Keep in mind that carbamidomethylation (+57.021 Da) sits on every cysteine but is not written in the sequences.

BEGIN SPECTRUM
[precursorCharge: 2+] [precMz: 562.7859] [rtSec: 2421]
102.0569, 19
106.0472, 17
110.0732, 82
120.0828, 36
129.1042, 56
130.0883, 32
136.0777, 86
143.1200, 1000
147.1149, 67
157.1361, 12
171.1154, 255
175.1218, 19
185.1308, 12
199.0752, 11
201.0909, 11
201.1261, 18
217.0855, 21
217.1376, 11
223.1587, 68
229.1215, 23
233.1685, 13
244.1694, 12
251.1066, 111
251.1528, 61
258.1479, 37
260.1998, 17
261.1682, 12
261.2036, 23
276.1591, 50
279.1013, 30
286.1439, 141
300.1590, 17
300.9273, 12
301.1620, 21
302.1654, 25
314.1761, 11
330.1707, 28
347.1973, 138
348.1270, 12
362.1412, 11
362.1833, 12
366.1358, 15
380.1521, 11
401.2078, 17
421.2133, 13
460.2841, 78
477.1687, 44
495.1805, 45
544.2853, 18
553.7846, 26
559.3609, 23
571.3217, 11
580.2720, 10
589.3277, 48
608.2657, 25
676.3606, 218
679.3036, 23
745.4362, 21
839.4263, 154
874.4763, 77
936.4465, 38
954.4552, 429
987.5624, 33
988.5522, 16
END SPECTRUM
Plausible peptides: {"GIDYSEIAEK": 0.99}
PTMs: none | Theoretical neutral mass: 1123.5397 Da | From protein: TatD family deoxyribonuclease (CNY62_06120, A0A1D2KFH0) | Location: 234-243 | Taxon: Brochothrix thermosphacta
Explained peaks: 147.1149 y1+, 276.1591 y2+, 347.1973 y3+, 460.2841 y4+, 589.3277 y5+, 676.3606 y6+, 839.4263 y7+, 954.4552 y8+, 171.1154 b2+, 286.1439 b3+, 129.1042 y1-H2O+, 130.0883 y1-NH3+, 330.1707 y3-NH3+, 571.3217 y5-H2O+, 936.4465 y8-H2O+, 143.1200 a2+, 258.1479 a3+, 553.7846 p-H2O++, 157.1361 int IA-CO, 185.1308 int IA, 199.0752 int SE-H2O, 201.0909 int AE, 201.1261 int ID-CO, 217.0855 int SE, 229.1215 int ID, 251.1066 int YS, 279.1013 int DY, 314.1761 int EIA, 348.1270 int DYS-H2O, 362.1412 int YSE-H2O, 366.1358 int DYS, 380.1521 int YSE, 401.2078 int SEIA, 495.1805 int DYSE, 102.0569 imm E, 136.0777 imm Y
Probable co-eluting peptide: HLEADLASIR, 2+, precursor 562.81. Ions: 175.1218 y1+, 251.1528 b2+, 559.3609 y5+, 745.4362 y7+, 874.4763 y8+, 987.5624 y9+

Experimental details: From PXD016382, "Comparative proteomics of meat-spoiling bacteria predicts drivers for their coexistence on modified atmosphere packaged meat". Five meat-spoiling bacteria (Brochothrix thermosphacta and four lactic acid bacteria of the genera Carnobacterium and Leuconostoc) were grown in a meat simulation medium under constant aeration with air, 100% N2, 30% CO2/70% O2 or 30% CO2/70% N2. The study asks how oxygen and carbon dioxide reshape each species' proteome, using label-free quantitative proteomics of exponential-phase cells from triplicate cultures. Conditions of this sample: material: bacterial cells; medium: meat simulation medium; time: exponential growth phase. Protease used: trypsin. Which instrument and fragmentation? Q Exactive HF-X and HCD.